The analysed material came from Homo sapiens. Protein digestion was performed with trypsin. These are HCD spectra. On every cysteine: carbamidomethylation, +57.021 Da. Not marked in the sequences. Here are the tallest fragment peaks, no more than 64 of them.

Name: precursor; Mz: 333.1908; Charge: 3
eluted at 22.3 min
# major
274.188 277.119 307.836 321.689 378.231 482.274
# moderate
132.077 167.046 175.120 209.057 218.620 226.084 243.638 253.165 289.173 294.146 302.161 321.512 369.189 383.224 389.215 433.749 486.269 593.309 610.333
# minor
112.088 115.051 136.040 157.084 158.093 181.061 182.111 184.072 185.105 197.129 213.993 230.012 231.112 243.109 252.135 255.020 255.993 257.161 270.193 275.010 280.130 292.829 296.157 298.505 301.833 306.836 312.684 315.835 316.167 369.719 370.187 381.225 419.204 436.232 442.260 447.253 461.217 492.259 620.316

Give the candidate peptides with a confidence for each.
NQIRPDVR 99%

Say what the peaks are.
112.088 → imm R-NH3
158.093 → y1-NH3+
175.120 → y1+
226.084 → b2-NH3+
243.109 → b2+
243.638 → y4++
257.161 → y2-NH3+
270.193 → internal-IR
274.188 → y2+
312.684 → y5-H2O++
321.689 → y5++
369.189 → internal-RPD
369.719 → y6-NH3++
378.231 → y6++
389.215 → y3+
433.749 → y7-NH3++
442.260 → y7++
482.274 → internal-IRPD
486.269 → y4+

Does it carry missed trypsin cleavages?
No missed sites.

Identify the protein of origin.
Autophagy-related protein 2 homolog B (ATG2B, Q96BY7), residues 2059 to 2066.

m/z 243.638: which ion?
That's y4++ at m/z 243.638, in other words the last 4 residues (PDVR), charge 2+.